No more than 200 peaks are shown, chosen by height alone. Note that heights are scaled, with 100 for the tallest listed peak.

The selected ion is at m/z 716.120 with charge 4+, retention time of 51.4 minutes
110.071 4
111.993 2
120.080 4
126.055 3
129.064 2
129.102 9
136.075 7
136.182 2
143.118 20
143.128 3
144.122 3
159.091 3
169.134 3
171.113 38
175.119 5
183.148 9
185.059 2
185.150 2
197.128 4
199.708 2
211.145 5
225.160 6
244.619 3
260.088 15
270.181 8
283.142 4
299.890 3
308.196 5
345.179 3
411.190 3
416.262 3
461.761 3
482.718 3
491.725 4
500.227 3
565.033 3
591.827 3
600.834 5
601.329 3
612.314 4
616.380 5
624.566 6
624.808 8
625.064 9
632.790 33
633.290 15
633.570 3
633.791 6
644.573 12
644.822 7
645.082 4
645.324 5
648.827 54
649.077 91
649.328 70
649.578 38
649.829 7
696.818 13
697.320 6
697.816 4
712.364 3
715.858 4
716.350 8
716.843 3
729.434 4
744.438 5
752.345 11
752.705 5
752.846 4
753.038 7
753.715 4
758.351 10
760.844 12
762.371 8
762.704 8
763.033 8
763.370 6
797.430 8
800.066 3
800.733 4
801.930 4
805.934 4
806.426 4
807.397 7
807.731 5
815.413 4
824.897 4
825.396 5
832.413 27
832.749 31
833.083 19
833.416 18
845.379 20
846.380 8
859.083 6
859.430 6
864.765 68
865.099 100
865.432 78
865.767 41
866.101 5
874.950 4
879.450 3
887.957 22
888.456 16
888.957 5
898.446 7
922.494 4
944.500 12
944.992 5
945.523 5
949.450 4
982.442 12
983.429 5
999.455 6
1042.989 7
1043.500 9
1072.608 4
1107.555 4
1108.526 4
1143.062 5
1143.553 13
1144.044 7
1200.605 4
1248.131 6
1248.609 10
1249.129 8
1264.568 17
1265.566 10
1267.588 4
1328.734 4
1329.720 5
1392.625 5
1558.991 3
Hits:
#1 AVVPPISLSTTFKQGAPGQHSGFEYSR	99%
Mods: none; Molecular formula: C129H197N35O39; Monoisotopic mass: 2860.4508 Da; Bond coverage: 14 of 26; Organism: Homo sapiens; Measured neutral mass: 2860.451 Da
Marked peaks: [(175.119, "y1"), (758.351, "y6"), (845.379, "y7"), (982.442, "y8"), (491.725, "y8 2+"), (1264.568, "y11"), (632.790, "y11 2+"), (1392.625, "y13"), (696.818, "y13 2+"), (760.844, "y14 2+"), (824.897, "y15 2+"), (1042.989, "y19 2+"), (1143.062, "y21 2+"), (762.371, "y21 3+"), (800.066, "y22 3+"), (1248.131, "y23 2+"), (832.413, "y23 3+"), (864.765, "y24 3+"), (648.827, "y24 4+"), (171.113, "b2"), (270.181, "b3"), (482.718, "y8-H2O 2+"), (143.118, "a2"), (283.142, "PGQ internal"), (308.196, "PPI internal"), (110.071, "Imm-H"), (120.080, "Imm-F"), (136.075, "Imm-Y"), (144.122, "a2 isotope"), (633.290, "y11 2+ isotope"), (633.791, "y11 2+ 2nd isotope"), (649.077, "y24 4+ isotope"), (649.328, "y24 4+ 2nd isotope"), (649.578, "y24 4+ 3rd isotope"), (697.320, "y13 2+ isotope"), (697.816, "y13 2+ 2nd isotope"), (762.704, "y21 3+ isotope"), (763.033, "y21 3+ 2nd isotope"), (763.370, "y21 3+ 3rd isotope"), (825.396, "y15 2+ isotope"), (832.749, "y23 3+ isotope"), (833.083, "y23 3+ 2nd isotope"), (833.416, "y23 3+ 3rd isotope"), (846.380, "y7 isotope"), (865.099, "y24 3+ isotope"), (865.432, "y24 3+ 2nd isotope"), (865.767, "y24 3+ 3rd isotope"), (1265.566, "y11 isotope")]

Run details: The material is from Homo sapiens. Sample conditions: strain: HAP1; material: cells; genotype: ADO knockout, transfected with JUNB-FLAG plasmid; health: chronic myelogenous leukemia derived cell line; treatment: non-targeting control siRNA; dose: 25 nM siRNA; medium: IMDM; extract: JUNB-FLAG immunoprecipitation (Flag-Trap), Arg-C digest. Mass spectrometer: Orbitrap Eclipse. Fragmentation method: HCD.